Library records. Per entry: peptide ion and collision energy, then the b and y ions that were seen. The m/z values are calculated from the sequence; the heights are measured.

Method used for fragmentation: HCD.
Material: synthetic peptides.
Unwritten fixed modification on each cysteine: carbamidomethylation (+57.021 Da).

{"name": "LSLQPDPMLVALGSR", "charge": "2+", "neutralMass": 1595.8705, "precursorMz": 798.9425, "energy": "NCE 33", "data": [[175.119,55,"y1"],[201.123,5,"b2"],[314.207,3,"b3"],[539.319,3,"b5"],[882.439,3,"b8"],[1165.629,100,"b11"],[1278.713,44,"b12"]]}

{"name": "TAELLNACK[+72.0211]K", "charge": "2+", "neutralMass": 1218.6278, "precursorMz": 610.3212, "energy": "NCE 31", "data": [[147.113,16,"y1"],[173.092,100,"b2"],[302.135,68,"b3"],[347.229,16,"y2"],[415.219,31,"b4"],[528.303,5,"b5"],[578.297,3,"y4"],[642.346,5,"b6"],[873.413,4,"b8"],[918.508,1,"y7"],[1073.530,1,"b9"]]}

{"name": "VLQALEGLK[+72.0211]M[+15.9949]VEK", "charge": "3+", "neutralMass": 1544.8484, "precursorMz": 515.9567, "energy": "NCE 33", "data": [[147.113,50,"y1"],[213.160,38,"b2"],[276.155,31,"y2"],[341.218,45,"b3"],[361.691,17,"y5++"],[375.224,26,"y3"],[412.255,53,"b4"],[418.233,17,"y6++"],[446.744,6,"y7++"],[522.259,57,"y4"],[525.340,10,"b5"],[654.382,4,"b6"],[711.404,9,"b7"],[722.375,100,"y5"],[824.488,3,"b8"],[835.459,11,"y6"],[892.481,57,"y7"],[1021.523,25,"y8"],[1134.608,8,"y9"],[1205.645,7,"y10"]]}

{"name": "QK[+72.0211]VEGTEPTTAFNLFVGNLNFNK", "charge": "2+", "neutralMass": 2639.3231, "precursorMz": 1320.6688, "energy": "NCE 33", "data": [[147.113,4,"y1"],[261.156,26,"y2"],[329.182,90,"b2"],[408.224,22,"y3"],[428.250,53,"b3"],[522.267,43,"y4"],[557.293,13,"b4"],[614.314,3,"b5"],[635.351,19,"y5"],[681.333,2,"b12++"],[715.362,7,"b6"],[749.394,17,"y6"],[749.396,17,"y13++"],[806.416,100,"y7"],[844.405,8,"b7"],[905.484,50,"y8"],[1052.552,51,"y9"],[1143.553,3,"b10"],[1165.636,19,"y10"],[1279.679,20,"y11"],[1426.748,20,"y12"],[1497.785,13,"y13"],[1598.833,8,"y14"],[1796.933,39,"y16"],[1925.976,5,"y17"]]}

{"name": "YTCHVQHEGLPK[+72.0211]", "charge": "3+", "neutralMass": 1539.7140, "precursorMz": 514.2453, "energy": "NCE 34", "data": [[110.071,100,"y1++"],[265.118,34,"b2"],[376.701,23,"y6++"],[558.793,76,"y9++"],[615.335,51,"y5"],[661.801,17,"b11++"],[752.394,62,"y6"],[880.452,41,"y7"],[979.521,53,"y8"],[1116.580,14,"y9"]]}

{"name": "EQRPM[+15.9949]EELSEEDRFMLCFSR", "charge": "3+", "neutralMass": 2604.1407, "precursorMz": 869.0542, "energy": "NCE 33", "data": [[175.119,100,"y1"],[258.108,14,"b2"],[341.671,34,"y5++"],[414.210,31,"b3"],[813.375,21,"y6"],[845.390,13,"y13++"]]}

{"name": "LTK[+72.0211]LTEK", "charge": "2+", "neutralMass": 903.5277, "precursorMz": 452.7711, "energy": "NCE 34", "data": [[147.113,34,"y1"],[215.139,18,"b2"],[276.155,18,"y2"],[345.705,5,"y5++"],[377.203,63,"y3"],[396.229,10,"y6++"],[415.255,37,"b3"],[490.287,53,"y4"],[690.403,70,"y5"],[791.451,100,"y6"]]}

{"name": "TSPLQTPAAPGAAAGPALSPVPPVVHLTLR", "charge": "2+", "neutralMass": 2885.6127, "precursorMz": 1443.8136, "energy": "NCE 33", "data": [[175.119,22,"y1"],[399.224,13,"b4"],[502.335,10,"y4"],[527.282,16,"b5"],[628.330,13,"b6"],[639.394,23,"y5"],[867.457,23,"b9"],[934.583,11,"y8"],[1031.636,100,"y9"],[1227.757,41,"y11"],[1314.789,25,"y12"],[1595.963,20,"y15"],[1652.985,25,"y16"],[1795.059,11,"y18"]]}

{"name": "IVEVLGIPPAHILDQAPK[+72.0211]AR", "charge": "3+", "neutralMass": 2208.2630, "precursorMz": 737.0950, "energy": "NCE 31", "data": [[175.119,46,"y1"],[213.160,40,"b2"],[246.156,15,"y2"],[342.202,43,"b3"],[429.227,4,"y7++"],[441.271,9,"b4"],[543.325,9,"y4"],[554.355,2,"b5"],[611.376,9,"b6"],[614.362,1,"y5"],[694.886,11,"y12++"],[743.412,100,"y13++"],[799.954,1,"y14++"],[828.465,10,"y15++"],[857.448,3,"y7"],[885.007,17,"y16++"],[934.541,3,"y17++"],[970.532,7,"y8"],[1083.616,3,"y9"],[1126.662,1,"b11"],[1220.675,4,"y10"],[1291.712,6,"y11"],[1388.765,4,"y12"],[1485.817,6,"y13"],[1595.916,1,"b15"]]}